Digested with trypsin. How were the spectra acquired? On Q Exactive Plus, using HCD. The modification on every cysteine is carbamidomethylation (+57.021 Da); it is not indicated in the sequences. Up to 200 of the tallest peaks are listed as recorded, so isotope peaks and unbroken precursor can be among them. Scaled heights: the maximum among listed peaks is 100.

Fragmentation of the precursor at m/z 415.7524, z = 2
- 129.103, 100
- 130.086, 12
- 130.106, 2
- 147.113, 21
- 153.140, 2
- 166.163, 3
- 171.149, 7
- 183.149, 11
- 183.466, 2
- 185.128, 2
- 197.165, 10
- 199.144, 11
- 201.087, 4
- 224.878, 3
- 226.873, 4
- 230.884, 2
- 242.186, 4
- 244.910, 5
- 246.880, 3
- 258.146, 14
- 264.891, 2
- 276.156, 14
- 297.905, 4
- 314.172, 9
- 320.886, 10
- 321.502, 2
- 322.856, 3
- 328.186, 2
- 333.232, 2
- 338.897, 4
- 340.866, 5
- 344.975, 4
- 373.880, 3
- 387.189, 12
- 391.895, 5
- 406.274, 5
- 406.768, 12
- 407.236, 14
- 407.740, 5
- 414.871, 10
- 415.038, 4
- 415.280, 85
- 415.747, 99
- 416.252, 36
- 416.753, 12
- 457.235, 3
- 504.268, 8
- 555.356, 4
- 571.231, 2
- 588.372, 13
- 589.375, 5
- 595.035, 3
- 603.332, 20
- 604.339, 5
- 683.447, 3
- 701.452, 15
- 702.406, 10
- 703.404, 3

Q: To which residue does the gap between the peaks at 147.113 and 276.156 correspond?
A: Here the gap is 129.043, a match for glutamate (E) with its residue mass of 129.043.

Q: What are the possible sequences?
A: KVVVEEK
Estimated probability: 0.98

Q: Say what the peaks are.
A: 147.11 y1, 276.16 y2, 504.27 y4, 603.33 y5, 702.41 y6, 555.36 b5, 129.10 y1-H2O, 130.09 y1-NH3, 258.15 y2-H2O, 387.19 y3-H2O, 407.24 parent-NH3^2+, 328.19 int(VVE), 130.11 y1-H2O isotope, 407.74 parent-NH3^2+ isotope, 604.34 y5 isotope, 703.40 y6 isotope

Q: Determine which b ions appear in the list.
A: b5.

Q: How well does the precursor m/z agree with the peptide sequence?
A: Theoretical m/z 415.7527; mass error -0.8 ppm.

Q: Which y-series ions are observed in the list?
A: y1, y2, y4, y5 and y6.